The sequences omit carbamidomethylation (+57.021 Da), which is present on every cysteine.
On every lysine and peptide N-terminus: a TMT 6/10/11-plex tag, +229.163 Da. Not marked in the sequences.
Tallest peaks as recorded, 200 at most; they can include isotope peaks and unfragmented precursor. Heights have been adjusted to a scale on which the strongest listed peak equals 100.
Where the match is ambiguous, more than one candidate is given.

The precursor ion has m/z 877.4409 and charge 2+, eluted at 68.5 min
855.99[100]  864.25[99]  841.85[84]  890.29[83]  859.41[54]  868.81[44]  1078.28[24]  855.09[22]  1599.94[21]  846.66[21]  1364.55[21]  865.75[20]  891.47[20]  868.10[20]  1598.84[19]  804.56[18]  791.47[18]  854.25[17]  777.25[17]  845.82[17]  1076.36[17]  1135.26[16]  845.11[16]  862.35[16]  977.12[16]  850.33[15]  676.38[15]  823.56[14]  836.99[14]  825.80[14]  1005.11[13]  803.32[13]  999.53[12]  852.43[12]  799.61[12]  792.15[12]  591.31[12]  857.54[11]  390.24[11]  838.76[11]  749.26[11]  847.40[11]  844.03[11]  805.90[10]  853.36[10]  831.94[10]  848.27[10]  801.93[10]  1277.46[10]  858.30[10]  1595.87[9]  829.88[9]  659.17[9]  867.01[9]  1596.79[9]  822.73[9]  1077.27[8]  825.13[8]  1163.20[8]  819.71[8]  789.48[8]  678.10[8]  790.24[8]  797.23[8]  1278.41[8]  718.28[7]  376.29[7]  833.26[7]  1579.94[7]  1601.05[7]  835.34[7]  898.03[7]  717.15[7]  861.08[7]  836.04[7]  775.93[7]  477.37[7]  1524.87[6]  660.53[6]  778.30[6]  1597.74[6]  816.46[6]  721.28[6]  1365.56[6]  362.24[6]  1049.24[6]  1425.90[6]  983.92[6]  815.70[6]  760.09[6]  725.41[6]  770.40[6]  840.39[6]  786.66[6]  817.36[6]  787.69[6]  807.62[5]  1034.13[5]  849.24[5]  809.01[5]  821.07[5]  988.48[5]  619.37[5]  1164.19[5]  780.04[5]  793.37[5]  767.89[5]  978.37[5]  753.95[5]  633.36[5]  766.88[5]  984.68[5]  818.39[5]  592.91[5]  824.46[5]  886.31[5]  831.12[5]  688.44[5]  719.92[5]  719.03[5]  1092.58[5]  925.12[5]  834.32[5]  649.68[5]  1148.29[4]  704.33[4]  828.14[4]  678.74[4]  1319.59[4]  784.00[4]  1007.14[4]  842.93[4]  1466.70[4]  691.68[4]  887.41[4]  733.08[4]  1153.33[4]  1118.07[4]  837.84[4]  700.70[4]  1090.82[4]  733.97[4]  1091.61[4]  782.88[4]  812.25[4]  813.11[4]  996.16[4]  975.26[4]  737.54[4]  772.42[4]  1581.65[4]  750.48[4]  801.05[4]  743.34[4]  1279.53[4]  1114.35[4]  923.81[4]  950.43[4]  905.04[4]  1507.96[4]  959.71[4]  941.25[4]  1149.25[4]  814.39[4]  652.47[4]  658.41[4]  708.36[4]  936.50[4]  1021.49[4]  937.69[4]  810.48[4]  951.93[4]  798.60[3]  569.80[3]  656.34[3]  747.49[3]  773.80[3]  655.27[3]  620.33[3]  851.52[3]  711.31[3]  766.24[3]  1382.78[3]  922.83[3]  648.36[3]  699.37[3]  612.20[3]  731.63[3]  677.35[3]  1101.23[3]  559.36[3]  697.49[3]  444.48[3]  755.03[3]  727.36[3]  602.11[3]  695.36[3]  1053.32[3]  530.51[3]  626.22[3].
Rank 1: CSNSADITGPSFIR (prob. 0.99)
Mods: only the fixed ones | Molecular formula: C71[13C]4H121N20[15N]O25S | Calculated monoisotopic mass: 1752.8668 Da | Precursor error: +0.3 ppm | Intensity explained: 22% | Bond coverage: 8 of 13 | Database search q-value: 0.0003 | Source protein: Rho GTPase-activating protein 29 (ARHGAP29, Q52LW3) | Location: 518-531 | Protein's organism: Homo sapiens
Peak labels: 777.25 -> y7 | 890.29 -> y8 +I | 1076.36 -> y10 +AD | 1277.46 -> y12 +NS | 1364.55 -> y13 +S | 678.10 -> b4 | 749.26 -> b5 +A | 864.25 -> b6 +D | 977.12 -> b7 +I | 1078.28 -> b8 +T | 1135.26 -> b9 +G | 602.11 -> y5-NH3 | 659.17 -> y6-NH3 | 868.10 -> precursor-H2O^2+ | 778.30 -> y7 isotope | 891.47 -> y8 isotope | 1077.27 -> y10 isotope | 1278.41 -> y12 isotope | 1365.56 -> y13 isotope

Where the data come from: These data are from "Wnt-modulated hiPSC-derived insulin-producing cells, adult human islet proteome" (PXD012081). The sample originates from Homo sapiens. Proteolytic enzyme: trypsin. Fragmentation by CID; spectra measured on Orbitrap Fusion. Fragment tolerance: 0.5 m/z.